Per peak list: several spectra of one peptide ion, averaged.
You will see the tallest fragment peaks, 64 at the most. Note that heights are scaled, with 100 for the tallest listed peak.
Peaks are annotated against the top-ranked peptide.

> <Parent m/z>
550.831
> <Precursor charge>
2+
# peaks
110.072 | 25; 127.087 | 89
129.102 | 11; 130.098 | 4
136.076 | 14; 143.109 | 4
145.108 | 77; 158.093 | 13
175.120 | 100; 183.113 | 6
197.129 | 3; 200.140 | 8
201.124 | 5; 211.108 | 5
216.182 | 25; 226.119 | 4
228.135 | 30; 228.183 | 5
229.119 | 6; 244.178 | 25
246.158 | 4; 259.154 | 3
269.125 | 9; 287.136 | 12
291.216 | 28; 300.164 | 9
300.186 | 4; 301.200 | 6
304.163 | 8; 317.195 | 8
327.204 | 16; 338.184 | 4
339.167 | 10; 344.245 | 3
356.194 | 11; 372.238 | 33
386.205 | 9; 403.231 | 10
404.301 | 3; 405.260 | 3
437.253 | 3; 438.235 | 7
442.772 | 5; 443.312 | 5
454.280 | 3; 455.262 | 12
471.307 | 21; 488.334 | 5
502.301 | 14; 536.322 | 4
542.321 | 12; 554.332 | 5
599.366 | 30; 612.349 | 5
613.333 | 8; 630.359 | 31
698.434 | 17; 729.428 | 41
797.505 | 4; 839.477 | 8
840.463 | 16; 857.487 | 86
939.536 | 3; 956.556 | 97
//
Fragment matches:
whole tag 145.108
y1-NH3 158.093
y1 175.120
int(QV-CO) 200.140
int(VE-CO) 201.124
int(VE-H2O) 211.108
a1 216.182
int(QV) 228.135
int(VE) 229.119
b1 244.178
y2-NH3 287.136
y2 304.163
int(VQV) 327.204
a2 344.245
int(QVQ) 356.194
b2 372.238
y3-NH3 386.205
y3 403.231
a3 443.312
b3-NH3 454.280
int(QVQV) 455.262
b3 471.307
y4 502.301
precursor-NH3 2+ 542.321
b4 599.366
y5-H2O 612.349
y5-NH3 613.333
y5 630.359
b5 698.434
y6 729.428
b6 797.505
y7-H2O 839.477
y7-NH3 840.463
y7 857.487
Assignment: [iTRAQ4plex]-VQVQVVER
Confidence: high
Molecular formula: C45[13C]3H85N14[15N]O14 | Monoisotopic mass: 1099.6471 Da

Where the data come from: Sample species: Plasmodium falciparum. The fragments were produced by HCD.